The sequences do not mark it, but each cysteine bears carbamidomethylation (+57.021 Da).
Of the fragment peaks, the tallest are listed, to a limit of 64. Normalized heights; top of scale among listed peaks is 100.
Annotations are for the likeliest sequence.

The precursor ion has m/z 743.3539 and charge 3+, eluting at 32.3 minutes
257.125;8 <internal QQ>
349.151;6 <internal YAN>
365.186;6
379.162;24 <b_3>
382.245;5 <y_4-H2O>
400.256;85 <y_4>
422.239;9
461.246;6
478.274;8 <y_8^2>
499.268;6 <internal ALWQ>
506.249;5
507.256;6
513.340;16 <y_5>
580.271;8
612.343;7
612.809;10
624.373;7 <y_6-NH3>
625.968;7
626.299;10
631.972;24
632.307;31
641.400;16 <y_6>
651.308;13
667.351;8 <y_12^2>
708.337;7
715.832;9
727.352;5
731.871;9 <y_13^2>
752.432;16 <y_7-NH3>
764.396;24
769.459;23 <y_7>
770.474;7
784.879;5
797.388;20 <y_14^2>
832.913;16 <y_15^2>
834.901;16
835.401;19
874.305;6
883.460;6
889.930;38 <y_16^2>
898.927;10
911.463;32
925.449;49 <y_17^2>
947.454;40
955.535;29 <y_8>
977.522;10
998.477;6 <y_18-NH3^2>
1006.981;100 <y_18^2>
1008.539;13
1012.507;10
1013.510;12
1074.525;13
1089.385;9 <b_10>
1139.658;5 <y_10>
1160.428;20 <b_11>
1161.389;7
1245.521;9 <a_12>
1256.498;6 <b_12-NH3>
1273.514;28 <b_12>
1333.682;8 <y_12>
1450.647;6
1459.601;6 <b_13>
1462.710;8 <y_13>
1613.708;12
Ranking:
#1 SQYANAMEGDALWQQLPVGK and a sodium ion in place of a proton (+21.982 Da), position not fixed by the fragments, 90%
Protein match: Aconitate hydratase (acnA, Q1DCK3)
Position in protein: 625-644
Protein's organism: Myxococcus xanthus
Neutral mass: 2227.040 Da

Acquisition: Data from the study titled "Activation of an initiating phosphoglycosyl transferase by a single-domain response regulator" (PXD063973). This one is from Myxococcus xanthus DK 1622. Conditions of this sample: strain: DK1622 background; material: cells. The sample was digested using trypsin. Recorded with HCD fragmentation (instrument: Orbitrap Exploris 480).